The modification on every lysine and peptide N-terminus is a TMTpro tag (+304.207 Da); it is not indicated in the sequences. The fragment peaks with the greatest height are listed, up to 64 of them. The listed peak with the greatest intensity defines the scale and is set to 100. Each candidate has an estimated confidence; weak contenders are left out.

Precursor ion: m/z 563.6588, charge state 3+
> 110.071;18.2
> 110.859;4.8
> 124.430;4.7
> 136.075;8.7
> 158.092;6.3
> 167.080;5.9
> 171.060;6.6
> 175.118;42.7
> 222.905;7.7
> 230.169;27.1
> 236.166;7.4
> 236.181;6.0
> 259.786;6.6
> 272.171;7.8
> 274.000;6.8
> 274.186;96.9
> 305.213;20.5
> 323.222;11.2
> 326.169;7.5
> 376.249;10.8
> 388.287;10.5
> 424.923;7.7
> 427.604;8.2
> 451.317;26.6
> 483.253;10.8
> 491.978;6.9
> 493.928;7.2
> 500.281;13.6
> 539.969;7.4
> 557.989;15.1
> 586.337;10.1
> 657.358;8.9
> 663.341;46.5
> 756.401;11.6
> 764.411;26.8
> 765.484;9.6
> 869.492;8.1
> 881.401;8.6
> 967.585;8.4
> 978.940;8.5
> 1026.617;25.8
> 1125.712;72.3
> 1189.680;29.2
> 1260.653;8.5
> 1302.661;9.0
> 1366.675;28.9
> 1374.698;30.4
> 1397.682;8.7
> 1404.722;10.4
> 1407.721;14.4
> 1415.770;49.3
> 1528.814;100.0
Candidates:
1. AKW[Dioxidation]YPEVR | 0.90
Precursor mass error: +0.2 ppm
Explained intensity: 41%
Observed mass: 1687.955 Da
Order not shown by the fragments: P5-E6
Interpreted peaks:
136.08	Y immonium
158.09	y1-NH3
175.12	y1
274.19	y2
305.21	cleaved tag
326.17	internal PEV
376.25	b1
483.25	y4-NH3
500.28	y4
586.34	b4-H2O 2+
657.36	y7 2+
663.34	y5
881.40	y6
1026.62	b3
1189.68	b4
1415.77	b6

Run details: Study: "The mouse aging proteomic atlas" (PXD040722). Organism of origin: Mus musculus. Conditions of this sample: strain: C57BL/6J; genotype: wild type; mixed in run: ages 6, 15, 24 and 30 months. Enzyme used for proteolysis: trypsin. Measurements were performed with Orbitrap Fusion Lumos as the instrument.